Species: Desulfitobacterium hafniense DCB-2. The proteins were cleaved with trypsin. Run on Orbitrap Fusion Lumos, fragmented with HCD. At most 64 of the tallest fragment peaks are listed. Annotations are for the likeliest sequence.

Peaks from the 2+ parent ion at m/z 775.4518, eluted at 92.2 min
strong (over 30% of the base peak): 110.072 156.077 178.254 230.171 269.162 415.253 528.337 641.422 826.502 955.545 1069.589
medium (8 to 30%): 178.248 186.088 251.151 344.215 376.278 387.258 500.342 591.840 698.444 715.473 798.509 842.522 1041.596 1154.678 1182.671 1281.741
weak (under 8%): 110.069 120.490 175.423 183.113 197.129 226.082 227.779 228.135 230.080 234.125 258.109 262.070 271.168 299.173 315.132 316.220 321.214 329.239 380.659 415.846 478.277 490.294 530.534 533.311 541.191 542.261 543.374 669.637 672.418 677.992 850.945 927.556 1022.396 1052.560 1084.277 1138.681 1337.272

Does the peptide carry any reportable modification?
Yep: a TMT 6/10/11-plex tag on the N-terminus.

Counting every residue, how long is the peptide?
Residues: 12.

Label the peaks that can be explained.
immonium H = 110.072 | y1 = 156.077 | internal GQ = 186.088 | internal NL = 228.135 | whole tag = 230.171 | y2-H2O = 251.151 | internal QE = 258.109 | y2 = 269.162 | internal LGQ = 299.173 | internal GQE = 315.132 | a1 = 316.220 | b1 = 344.215 | a2 = 387.258 | b2 = 415.253 | a3 = 500.342 | b3 = 528.337 | b4 = 641.422 | b5 = 698.444 | a6 = 798.509 | b6 = 826.502 | a7 = 927.556 | b7 = 955.545 | a8 = 1041.596 | b8-NH3 = 1052.560 | b8 = 1069.589 | a9 = 1154.678 | b9 = 1182.671 | b10 = 1281.741

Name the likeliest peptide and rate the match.
[TMT6plex]-NAILGQENLVLH
Probability: 99%